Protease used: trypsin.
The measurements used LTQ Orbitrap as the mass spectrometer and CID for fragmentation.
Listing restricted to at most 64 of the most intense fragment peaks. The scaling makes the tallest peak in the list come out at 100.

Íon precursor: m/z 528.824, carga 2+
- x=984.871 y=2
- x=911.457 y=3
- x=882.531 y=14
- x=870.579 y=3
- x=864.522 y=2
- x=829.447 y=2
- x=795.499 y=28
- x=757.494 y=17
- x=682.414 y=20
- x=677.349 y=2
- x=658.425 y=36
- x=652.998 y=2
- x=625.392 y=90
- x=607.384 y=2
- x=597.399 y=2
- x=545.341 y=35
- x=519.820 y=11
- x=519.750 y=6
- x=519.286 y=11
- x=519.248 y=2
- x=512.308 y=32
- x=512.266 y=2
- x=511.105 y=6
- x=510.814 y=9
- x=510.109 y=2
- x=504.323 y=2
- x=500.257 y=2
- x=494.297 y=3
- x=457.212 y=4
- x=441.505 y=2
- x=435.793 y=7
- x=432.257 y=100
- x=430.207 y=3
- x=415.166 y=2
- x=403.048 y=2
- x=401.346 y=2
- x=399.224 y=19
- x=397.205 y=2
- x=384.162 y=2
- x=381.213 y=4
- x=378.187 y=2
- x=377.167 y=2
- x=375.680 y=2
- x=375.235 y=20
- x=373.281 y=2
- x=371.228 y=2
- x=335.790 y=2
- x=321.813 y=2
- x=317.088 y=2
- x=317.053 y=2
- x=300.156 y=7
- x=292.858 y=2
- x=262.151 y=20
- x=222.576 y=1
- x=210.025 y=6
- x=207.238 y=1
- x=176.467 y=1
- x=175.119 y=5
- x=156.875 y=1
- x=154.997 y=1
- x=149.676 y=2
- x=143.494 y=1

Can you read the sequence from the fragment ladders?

Precursor record: m/z 528.824 | charge 2+ | neutral mass 1055.633 Da.

y ladder from the C-terminus, baseline water + proton = 19.018:
y1 175.119: +156.101 = R
y2 262.151: +87.032 = S
y3 375.235: +113.084 = L/I
y4 432.257: +57.022 = G
y5 545.341: +113.084 = L/I
y6 658.425: +113.084 = L/I
y7 757.494: +99.069 = V
y8 870.579: +113.085 = L/I
Interval from the last y ion to the full peptide (MH+): 186.06 = a gap that may be W, or A + D, or E + G (this step gives no order)

b series (read from the N-terminus; start 1.007, a proton):
b? 300.156: +299.149 = a gap that may be L/I + W (this step gives no order)
b? 399.224: +99.068 = V
b? 512.308: +113.084 = L/I
b? 625.392: +113.084 = L/I
b? 682.414: +57.022 = G
b? 795.499: +113.085 = L/I
b? 882.531: +87.032 = S
The whole peptide (MH+ - H2O) lies 156.10 above the last b ion, matching R

Combined: (186.06 Da)LVLLGLSR. These steps give only the mass of each gap. I and L are not distinguished.

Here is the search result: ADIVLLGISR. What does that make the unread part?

Gap 186.06 -> AD (186.064)
Whole peptide: calculated 1055.634 Da, measured 1055.633.

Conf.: 99%
Assignments: 175.12 -> y1, 262.15 -> y2, 300.16 -> b3, 371.23 -> a4, 375.24 -> y3, 381.21 -> b4-H2O, 399.22 -> b4, 432.26 -> y4, 435.79 -> y8++, 494.30 -> b5-H2O, 512.31 -> b5, 519.82 -> precursor-H2O++, 545.34 -> y5, 597.40 -> a6, 607.38 -> b6-H2O, 625.39 -> b6, 658.43 -> y6, 682.41 -> b7, 757.49 -> y7, 795.50 -> b8, 864.52 -> b9-H2O, 870.58 -> y8, 882.53 -> b9